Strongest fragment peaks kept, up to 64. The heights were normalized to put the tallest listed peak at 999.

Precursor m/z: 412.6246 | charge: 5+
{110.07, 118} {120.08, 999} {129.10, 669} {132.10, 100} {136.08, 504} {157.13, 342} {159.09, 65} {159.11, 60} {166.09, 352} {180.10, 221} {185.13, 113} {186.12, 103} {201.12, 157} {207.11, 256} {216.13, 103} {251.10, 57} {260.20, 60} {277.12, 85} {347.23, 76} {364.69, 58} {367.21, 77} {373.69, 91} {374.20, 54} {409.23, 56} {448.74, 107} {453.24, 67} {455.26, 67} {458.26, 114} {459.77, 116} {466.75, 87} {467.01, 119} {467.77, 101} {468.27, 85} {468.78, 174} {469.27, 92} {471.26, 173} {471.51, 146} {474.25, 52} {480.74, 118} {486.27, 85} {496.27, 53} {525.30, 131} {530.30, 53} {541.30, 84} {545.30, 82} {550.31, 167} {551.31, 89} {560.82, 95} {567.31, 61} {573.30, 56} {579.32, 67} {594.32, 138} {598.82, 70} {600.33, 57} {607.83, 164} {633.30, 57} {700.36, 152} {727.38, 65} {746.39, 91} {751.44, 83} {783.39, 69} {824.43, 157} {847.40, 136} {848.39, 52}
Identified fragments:
| m/z | ion |
|---|---|
| 166.09 | y1 |
| 751.44 | y6 |
| 468.78 | y8²⁺ |
| 550.31 | y9²⁺ |
| 367.21 | y9³⁺ |
| 607.83 | y10²⁺ |
| 600.33 | y15³⁺ |
| 746.39 | b6 |
| 373.69 | b6²⁺ |
| 480.74 | b8²⁺ |
| 551.31 | b14³⁺ |
| 277.12 | y2-H2O |
| 459.77 | y8-H2O²⁺ |
| 541.30 | y9-H2O²⁺ |
| 598.82 | y10-H2O²⁺ |
| 364.69 | b6-H2O²⁺ |
| 458.26 | int(SKLE) |
| 486.27 | int(ERLS) |
| 120.08 | F immonium |
| 136.08 | Y immonium |
Top hit: LM[+15.9949]ERLSVDYGKKSKLEF (confidence 99%)
Modifications: oxidation on M2; Calculated monoisotopic mass: 2058.0820 Da; Intensity explained: 41%; Cleavages seen: 8 of 16; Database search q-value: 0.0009; Residues whose order the peaks leave open: L1-M2, E3-S6, G10-K11, K12-K14, L15-E16

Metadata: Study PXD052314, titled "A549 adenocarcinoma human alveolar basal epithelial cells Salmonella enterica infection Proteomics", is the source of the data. Organisms in this study: Escherichia coli and Homo sapiens. Sample details: strain: A549; material: cells. Digestion: none; peptides measured without protease treatment. How were the spectra acquired? On Orbitrap Exploris 480, using HCD.